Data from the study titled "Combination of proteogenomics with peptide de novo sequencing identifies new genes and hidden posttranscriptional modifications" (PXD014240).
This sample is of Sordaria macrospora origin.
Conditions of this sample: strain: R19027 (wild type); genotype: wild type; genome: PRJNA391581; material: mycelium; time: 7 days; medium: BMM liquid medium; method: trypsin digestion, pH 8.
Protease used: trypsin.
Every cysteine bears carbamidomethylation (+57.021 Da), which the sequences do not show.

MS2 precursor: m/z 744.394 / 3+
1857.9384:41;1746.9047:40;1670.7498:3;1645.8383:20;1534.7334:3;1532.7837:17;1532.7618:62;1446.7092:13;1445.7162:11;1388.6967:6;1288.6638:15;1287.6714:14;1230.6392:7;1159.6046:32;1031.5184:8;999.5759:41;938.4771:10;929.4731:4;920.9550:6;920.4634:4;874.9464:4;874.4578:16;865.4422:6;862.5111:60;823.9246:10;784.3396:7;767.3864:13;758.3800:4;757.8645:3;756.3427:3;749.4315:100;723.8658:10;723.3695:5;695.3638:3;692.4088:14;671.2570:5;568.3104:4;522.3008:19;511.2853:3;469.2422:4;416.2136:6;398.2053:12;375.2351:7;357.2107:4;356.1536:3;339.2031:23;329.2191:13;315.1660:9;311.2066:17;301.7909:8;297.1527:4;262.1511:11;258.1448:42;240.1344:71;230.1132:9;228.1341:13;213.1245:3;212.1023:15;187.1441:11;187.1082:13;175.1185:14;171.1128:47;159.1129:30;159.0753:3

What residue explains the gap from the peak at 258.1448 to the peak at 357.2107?
Taking the difference yields 99.0659, in agreement with valine (V), residue mass 99.0684.

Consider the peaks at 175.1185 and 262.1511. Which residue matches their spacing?
The separation is 87.0326, consistent with serine (S) at residue mass 87.0320.

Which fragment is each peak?
y7 749.43
b3-18 240.13
y15 1532.76
y8 862.51
b2 171.11
b3 258.14
y9 999.58
y18-17 1857.94
y17 1746.90
y10 1159.60
SV-28 internal 159.11
b4-18 339.20
y16 1645.84
y4 522.30
QT-18 internal 212.10
y12+i 1288.66
y12 1287.67
y6 692.41
y1 175.12
y14+i 1446.71
SV internal 187.11
a4 329.22
VQ internal 228.13
y2 262.15
y14 1445.72
QT internal 230.11
SVQ internal 315.17
y11 1230.64
y3 375.24
y17-17^2 865.44
SVQT internal 416.21
y13 1388.70
y14^2 723.37
b4 357.21
y18-17^2 929.47
b19-17^2 920.46
b6-18 568.31
y15-17^2 758.38
AS internal 159.08

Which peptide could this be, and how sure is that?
{"VASVQTISGTGACHLGGLFLSR": "almost certain"}

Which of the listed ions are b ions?
b2, b3 and b4.

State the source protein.
Aspartate aminotransferase (SMACR_01203, A0A8S8ZXZ0), residues 164 to 185.

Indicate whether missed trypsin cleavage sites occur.
No missed cleavages.